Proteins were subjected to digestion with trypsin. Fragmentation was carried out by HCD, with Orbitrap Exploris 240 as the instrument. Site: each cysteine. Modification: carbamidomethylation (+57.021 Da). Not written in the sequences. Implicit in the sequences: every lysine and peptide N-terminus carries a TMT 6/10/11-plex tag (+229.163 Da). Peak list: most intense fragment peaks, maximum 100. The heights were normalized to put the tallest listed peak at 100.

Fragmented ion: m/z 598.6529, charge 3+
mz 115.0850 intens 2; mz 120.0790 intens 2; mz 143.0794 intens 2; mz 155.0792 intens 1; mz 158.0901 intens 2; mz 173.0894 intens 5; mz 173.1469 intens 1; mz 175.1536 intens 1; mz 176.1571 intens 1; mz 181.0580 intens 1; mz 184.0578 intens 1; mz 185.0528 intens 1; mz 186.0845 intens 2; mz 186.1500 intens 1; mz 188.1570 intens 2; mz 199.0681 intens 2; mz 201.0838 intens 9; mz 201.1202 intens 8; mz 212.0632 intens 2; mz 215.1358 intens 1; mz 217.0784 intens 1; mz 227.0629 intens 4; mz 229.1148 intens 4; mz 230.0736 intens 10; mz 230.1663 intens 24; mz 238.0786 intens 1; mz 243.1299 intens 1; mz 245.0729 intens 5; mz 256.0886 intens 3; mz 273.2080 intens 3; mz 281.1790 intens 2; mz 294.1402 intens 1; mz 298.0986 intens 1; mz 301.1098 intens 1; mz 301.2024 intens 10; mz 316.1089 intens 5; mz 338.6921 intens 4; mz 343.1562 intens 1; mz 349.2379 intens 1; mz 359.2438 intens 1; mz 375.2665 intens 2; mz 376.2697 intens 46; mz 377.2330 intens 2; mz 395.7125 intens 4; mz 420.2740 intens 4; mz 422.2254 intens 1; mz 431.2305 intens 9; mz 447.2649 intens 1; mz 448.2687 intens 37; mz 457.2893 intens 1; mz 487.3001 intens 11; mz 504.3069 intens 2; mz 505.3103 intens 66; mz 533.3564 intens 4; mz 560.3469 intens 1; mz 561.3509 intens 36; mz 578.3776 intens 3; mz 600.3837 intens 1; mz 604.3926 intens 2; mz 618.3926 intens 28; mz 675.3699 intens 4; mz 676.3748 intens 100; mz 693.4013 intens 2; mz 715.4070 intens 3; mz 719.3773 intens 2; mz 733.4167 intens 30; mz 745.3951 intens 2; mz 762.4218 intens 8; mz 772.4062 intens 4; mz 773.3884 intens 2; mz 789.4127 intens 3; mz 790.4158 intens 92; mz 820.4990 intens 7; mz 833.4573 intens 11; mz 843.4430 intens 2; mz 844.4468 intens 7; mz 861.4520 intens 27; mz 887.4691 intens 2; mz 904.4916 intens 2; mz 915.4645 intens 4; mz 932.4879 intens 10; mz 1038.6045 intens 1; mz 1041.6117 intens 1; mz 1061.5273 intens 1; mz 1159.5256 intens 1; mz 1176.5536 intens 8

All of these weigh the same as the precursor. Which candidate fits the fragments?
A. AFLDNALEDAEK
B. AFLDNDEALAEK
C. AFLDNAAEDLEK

Option C.

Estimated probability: 0.99
Peaks accounted for:
376.2697 → y1
505.3103 → y2
618.3926 → y3
733.4167 → y4
301.2024 → b1
448.2687 → b2
561.3509 → b3
676.3748 → b4
790.4158 → b5
861.4520 → b6
932.4879 → b7
1061.5273 → b8
1176.5536 → b9
359.2438 → y1-17
487.3001 → y2-18
600.3837 → y3-18
715.4070 → y4-18
844.4468 → y5-18
772.4062 → b5-18
773.3884 → b5-17
843.4430 → b6-18
915.4645 → b7-17
1159.5256 → b9-17
273.2080 → a1
420.2740 → a2
533.3564 → a3
762.4218 → a5
833.4573 → a6
904.4916 → a7
115.0850 → int(AA-28)
143.0794 → int(AA)
158.0901 → int(NA-28)
173.0894 → int(AE-28)
186.0845 → int(NA)
201.0838 → int(AE)
201.1202 → int(LD-28)
215.1358 → int(LE-28)
217.0784 → int(ED-28)
227.0629 → int(ED-18)
229.1148 → int(LD)
230.0736 → int(DN)
243.1299 → int(LE)
245.0729 → int(ED)
298.0986 → int(AED-18)
301.1098 → int(DNA)
316.1089 → int(AED)
343.1562 → int(LDN)
120.0790 → imm(F)
230.1663 → tag ion